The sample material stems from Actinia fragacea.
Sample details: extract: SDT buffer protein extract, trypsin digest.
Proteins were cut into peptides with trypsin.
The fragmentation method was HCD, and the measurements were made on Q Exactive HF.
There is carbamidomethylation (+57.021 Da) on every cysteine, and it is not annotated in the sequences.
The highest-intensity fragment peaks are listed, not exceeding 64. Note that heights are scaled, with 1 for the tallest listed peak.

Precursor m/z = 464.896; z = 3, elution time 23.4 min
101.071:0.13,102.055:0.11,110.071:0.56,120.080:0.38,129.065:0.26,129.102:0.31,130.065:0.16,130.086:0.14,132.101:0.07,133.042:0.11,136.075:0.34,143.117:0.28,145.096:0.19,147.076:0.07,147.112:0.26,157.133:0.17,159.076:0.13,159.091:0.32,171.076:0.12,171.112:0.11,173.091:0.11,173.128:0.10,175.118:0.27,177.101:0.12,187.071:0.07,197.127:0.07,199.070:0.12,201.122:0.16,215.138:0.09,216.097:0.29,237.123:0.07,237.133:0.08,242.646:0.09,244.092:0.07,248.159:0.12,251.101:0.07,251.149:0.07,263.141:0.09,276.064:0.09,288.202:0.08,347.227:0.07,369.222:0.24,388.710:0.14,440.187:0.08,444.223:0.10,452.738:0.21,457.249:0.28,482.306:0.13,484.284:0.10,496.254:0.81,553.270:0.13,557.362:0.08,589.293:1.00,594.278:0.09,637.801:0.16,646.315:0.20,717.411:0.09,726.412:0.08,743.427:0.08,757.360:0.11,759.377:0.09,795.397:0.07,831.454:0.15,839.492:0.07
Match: TNWSQYRPGAGR
Posterior probability: 99%
Next best: none in contention
Modified residues: none | Calculated mass: 1391.6694 Da | Share of listed intensity explained: 40% | Backbone bonds with an ion: 7 of 11 | From protein: Acidic mammalian chitinase-like (LOC116307680, A0A6P8J1N3) | Residues: 26-37 | Neutral mass: 1391.666 Da | Cleavage: one end was not made by the enzyme | Order taken from the database: Y6-R7, P8-G11
Assignments:
175.118 → y1
457.249 → y5
388.710 → y7++
452.738 → y8++
496.254 → y9++
589.293 → y10++
646.315 → y11++
216.097 → b2
444.223 → y8-NH3++
637.801 → y11-NH3++
199.070 → b2-NH3
101.071 → Imm-Q
136.075 → Imm-Y
159.091 → Imm-W